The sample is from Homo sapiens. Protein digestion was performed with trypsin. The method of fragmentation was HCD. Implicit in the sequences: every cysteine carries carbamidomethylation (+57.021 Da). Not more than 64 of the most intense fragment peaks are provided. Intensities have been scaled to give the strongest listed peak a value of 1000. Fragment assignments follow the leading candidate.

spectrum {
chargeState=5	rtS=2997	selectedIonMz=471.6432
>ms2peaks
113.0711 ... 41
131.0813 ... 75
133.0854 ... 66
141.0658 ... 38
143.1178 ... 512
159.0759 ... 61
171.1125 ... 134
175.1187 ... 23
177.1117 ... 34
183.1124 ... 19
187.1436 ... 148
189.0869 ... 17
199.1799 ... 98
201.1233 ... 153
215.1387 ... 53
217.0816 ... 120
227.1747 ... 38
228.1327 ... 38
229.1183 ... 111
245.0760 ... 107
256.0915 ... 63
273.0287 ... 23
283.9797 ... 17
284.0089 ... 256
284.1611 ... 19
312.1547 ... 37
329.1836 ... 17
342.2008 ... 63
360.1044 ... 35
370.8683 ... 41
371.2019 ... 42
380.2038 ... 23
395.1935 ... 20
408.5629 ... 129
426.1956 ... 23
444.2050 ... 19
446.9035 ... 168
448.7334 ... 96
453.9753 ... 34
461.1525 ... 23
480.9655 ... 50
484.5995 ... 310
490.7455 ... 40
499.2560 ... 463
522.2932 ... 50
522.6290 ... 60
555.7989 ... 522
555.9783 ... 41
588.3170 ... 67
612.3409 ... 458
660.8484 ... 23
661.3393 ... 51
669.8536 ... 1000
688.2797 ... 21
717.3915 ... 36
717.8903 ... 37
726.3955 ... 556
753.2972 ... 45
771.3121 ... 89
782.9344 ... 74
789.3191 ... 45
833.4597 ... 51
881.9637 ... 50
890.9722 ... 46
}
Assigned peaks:
y1 +R 175.1187
y6++ 380.2038
y7++ +H 448.7334
y9++ +IT 555.7989
y9+++ 370.8683
y10++ +I 612.3409
y10+++ 408.5629
y11++ +D 669.8536
y11+++ 446.9035
y12++ +I 726.3955
y12+++ 484.5995
y13++ +I 782.9344
y13+++ 522.2932
y14++ +T 833.4597
y14+++ 555.9783
y15++ +D 890.9722
b2 +GL 171.1125
b3 +G 228.1327
b4 +T 329.1836
b5 +D 444.2050
b7 +ED 688.2797
b8 +T 789.3191
y4-NH3 499.2560
y6-H2O++ 371.2019
y8-NH3++ 490.7455
y11-H2O++ 660.8484
y11-NH3++ 661.3393
y12-H2O++ 717.3915
y12-NH3++ 717.8903
y15-H2O++ 881.9637
b5-H2O 426.1956
b8-H2O 771.3121
a2 143.1178
y13+++ 13C 522.6290
Peptide: GLGTDEDTIIDIITHRSNVQR isolated at M+1
Probability: 90%
Modifications: none; Chemical formula: C98H165N31O36; Monoisotopic mass: 2352.2034 Da; Matched intensity: 73%; Backbone bonds with an ion: 14 of 20; Source protein: Annexin A6 (ANXA6, P08133); Organism: Homo sapiens; Measured neutral mass: 2353.180 Da (M+1 peak); Order not fixed by the main ion series: G1-L2, I13-T14, R16-Q20